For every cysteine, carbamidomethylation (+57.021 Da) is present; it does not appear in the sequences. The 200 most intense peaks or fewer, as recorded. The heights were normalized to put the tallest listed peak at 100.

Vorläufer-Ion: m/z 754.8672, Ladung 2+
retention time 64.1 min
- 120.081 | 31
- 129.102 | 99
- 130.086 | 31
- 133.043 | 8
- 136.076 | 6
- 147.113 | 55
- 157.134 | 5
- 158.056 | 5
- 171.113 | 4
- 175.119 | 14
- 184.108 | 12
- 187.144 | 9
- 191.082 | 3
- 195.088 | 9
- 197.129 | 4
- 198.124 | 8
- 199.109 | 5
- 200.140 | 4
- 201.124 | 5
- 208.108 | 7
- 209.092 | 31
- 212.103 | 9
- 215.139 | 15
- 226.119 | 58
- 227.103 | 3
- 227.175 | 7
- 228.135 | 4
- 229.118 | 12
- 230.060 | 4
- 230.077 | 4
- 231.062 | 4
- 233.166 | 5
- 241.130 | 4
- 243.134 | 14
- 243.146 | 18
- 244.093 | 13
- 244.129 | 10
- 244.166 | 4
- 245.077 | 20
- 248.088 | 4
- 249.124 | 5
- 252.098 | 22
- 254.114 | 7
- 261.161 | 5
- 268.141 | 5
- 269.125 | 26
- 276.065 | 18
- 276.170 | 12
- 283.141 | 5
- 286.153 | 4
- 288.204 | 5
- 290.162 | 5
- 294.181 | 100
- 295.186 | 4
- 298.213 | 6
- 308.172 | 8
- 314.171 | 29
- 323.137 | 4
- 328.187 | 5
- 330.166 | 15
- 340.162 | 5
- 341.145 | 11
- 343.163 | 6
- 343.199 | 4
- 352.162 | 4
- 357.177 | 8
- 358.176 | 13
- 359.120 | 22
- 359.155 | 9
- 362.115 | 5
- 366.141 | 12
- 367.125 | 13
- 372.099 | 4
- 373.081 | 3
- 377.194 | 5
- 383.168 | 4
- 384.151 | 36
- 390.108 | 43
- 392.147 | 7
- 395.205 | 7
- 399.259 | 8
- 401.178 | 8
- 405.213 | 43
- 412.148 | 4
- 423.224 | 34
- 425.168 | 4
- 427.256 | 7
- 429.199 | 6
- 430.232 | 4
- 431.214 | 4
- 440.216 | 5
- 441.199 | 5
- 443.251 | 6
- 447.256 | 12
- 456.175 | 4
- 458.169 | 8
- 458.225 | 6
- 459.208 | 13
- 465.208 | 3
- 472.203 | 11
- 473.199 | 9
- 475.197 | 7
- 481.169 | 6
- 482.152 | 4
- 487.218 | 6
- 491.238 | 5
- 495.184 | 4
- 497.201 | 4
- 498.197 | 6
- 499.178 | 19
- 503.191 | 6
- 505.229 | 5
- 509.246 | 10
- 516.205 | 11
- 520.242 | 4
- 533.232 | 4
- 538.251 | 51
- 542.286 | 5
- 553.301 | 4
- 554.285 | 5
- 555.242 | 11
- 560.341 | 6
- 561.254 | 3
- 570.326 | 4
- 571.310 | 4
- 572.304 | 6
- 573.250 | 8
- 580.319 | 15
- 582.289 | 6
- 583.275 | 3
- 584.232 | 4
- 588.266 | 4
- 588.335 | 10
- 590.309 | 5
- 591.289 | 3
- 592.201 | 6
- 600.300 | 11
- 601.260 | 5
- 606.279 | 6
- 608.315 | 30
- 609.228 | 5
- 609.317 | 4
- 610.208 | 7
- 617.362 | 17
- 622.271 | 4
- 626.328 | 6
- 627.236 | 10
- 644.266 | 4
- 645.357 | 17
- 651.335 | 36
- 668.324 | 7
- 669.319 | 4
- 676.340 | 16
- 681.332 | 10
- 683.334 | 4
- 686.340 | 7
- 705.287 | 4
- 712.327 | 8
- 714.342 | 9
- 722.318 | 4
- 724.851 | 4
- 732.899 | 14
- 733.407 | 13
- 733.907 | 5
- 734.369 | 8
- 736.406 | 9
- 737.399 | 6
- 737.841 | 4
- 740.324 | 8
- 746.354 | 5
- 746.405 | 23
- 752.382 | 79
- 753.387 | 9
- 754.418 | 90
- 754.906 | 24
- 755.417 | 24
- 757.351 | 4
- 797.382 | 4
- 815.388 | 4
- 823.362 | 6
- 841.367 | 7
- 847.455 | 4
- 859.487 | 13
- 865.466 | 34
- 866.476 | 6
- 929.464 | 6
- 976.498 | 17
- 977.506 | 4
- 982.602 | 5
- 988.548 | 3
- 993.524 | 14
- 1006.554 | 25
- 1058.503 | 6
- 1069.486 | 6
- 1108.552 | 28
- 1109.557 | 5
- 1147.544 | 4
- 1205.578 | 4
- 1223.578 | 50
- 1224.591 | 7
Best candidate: (+43.01)-NKDDQITLDEFK
How sure: very high
Elemental formula: C64H101N17O25 | Calculated mass: 1507.7155 Da | Mass error: +2.9 ppm | Intensity explained: 49% | Organism: Homo sapiens | Residues the ladder does not order: none
What each peak is: 147.113 [y1] | 294.181 [y2] | 423.224 [y3] | 538.251 [y4] | 651.335 [y5] | 752.382 [y6] | 865.466 [y7] | 993.524 [y8] | 1108.552 [y9] | 1223.578 [y10] | 676.340 [y11^2+] | 158.056 [b1] | 286.153 [b2] | 401.178 [b3] | 516.205 [b4] | 644.266 [b5] | 757.351 [b6] | 129.102 [y1-18] | 130.086 [y1-17] | 276.170 [y2-18] | 405.213 [y3-18] | 520.242 [y4-18] | 734.369 [y6-18] | 847.455 [y7-18] | 976.498 [y8-17] | 1205.578 [y10-18] | 268.141 [b2-18] | 269.125 [b2-17] | 383.168 [b3-18] | 384.151 [b3-17] | 498.197 [b4-18] | 499.178 [b4-17] | 627.236 [b5-17] | 740.324 [b6-17] | 841.367 [b7-17] | 1069.486 [b9-17] | 746.354 [parent-17^2+] | 187.144 [internal IT-28] | 197.129 [internal IT-18] | 201.124 [internal LD-28] | 215.139 [internal IT] | 229.118 [internal LD] | 231.062 [internal DD] | 244.093 [internal DQ] | 244.129 [internal KD] | 245.077 [internal DE] | 330.166 [internal TLD] | 343.199 [internal QIT] | 357.177 [internal DQI] | 359.120 [internal DDQ] | 359.155 [internal KDD] | 392.147 [internal DEF] | 443.251 [internal ITLD] | 458.225 [internal DQIT] | 459.208 [internal TLDE] | 472.203 [internal DDQI] | 505.229 [internal LDEF] | 120.081 [F immonium] | 295.186 [y2 iso1] | 753.387 [y6 iso1] | 866.476 [y7 iso1] | 977.506 [y8-17 iso1] | 1109.557 [y9 iso1] | 1224.591 [y10 iso1]

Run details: The sample was sourced from Homo sapiens. Sample conditions: clinical group: histologically normal; time: fetal; material: brain; extract: basic reversed-phase peptide fractionation; method: basic reversed-phase fractionation, LTQ Orbitrap Elite; fraction: 10. Proteins were cut into peptides with trypsin. Peptides were fragmented with HCD.